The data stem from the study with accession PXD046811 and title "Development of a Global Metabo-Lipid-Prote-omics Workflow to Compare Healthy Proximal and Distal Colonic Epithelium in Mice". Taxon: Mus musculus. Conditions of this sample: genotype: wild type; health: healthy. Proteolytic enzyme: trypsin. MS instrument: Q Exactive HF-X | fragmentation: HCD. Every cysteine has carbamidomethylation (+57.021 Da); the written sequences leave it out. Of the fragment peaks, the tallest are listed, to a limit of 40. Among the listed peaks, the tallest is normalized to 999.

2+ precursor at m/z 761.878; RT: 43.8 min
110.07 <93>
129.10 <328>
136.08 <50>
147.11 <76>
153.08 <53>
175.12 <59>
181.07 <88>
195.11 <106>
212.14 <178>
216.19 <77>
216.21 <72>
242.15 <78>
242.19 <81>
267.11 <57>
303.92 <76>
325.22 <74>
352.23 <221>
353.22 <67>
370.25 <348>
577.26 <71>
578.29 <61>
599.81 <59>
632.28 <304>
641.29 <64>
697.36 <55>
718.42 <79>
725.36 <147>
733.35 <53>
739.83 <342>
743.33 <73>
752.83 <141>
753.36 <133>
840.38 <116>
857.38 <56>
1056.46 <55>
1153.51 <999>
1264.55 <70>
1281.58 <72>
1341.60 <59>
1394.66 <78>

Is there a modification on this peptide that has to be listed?
No modifications to list.

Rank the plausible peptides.
KLQPTDDFTQSSR
Probability: 99%

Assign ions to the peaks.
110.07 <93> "unknown"
129.10 <328> "unknown"
136.08 <50> "unknown"
147.11 <76> "unknown"
153.08 <53> "unknown"
175.12 <59> "y1"
181.07 <88> "unknown"
195.11 <106> "unknown"
212.14 <178> "unknown"
216.19 <77> "unknown"
216.21 <72> "unknown"
242.15 <78> "LQ internal"
242.19 <81> "b2"
267.11 <57> "unknown"
303.92 <76> "unknown"
325.22 <74> "unknown"
352.23 <221> "b3-H2O"
353.22 <67> "b3-NH3"
370.25 <348> "b3"
577.26 <71> "y10 2+"
578.29 <61> "y5"
599.81 <59> "unknown"
632.28 <304> "y11-H2O 2+"
641.29 <64> "y11 2+"
697.36 <55> "unknown"
718.42 <79> "unknown"
725.36 <147> "y6"
733.35 <53> "unknown"
739.83 <342> "unknown"
743.33 <73> "unknown"
752.83 <141> "unknown"
753.36 <133> "unknown"
840.38 <116> "y7"
857.38 <56> "unknown"
1056.46 <55> "y9"
1153.51 <999> "y10"
1264.55 <70> "y11-NH3"
1281.58 <72> "y11"
1341.60 <59> "unknown"
1394.66 <78> "y12"

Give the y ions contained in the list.
y1, y5, y6, y7, y9, y10, y11 and y12.

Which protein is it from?
Phenazine biosynthesis-like domain-containing protein 2 (Pbld2, Q9CXN7), residues 52 to 64.